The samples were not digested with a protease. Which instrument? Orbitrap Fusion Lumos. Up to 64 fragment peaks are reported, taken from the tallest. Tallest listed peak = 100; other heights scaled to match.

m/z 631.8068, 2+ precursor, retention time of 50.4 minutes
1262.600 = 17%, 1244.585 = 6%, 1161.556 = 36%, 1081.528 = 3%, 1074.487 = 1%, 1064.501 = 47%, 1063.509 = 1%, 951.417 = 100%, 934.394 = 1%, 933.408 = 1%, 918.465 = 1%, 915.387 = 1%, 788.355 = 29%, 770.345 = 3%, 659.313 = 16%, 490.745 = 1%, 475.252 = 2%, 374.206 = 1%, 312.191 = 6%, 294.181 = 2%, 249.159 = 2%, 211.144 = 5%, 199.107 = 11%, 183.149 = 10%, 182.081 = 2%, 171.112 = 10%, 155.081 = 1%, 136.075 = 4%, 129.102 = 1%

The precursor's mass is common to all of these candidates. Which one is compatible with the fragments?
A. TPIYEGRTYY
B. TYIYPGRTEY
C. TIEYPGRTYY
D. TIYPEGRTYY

Answer: A
The number of matched b and y ions is 11 for A, 3 for B, 5 for C and 7 for D.

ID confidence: 99%
Peak labels: immonium Y at 136.08 | a2 at 171.11 | y1 at 182.08 | int. PI-CO at 183.15 | b2 at 199.11 | int. PI at 211.14 | b3-H2O at 294.18 | b3 at 312.19 | int. PIY at 374.21 | b4 at 475.25 | y5 at 659.31 | y6-H2O at 770.35 | y6 at 788.36 | b8 at 918.47 | y7-H2O at 933.41 | y7-NH3 at 934.39 | y7 at 951.42 | b9-H2O at 1063.51 | y8 at 1064.50 | b9 at 1081.53 | y9 at 1161.56 | p at 1262.60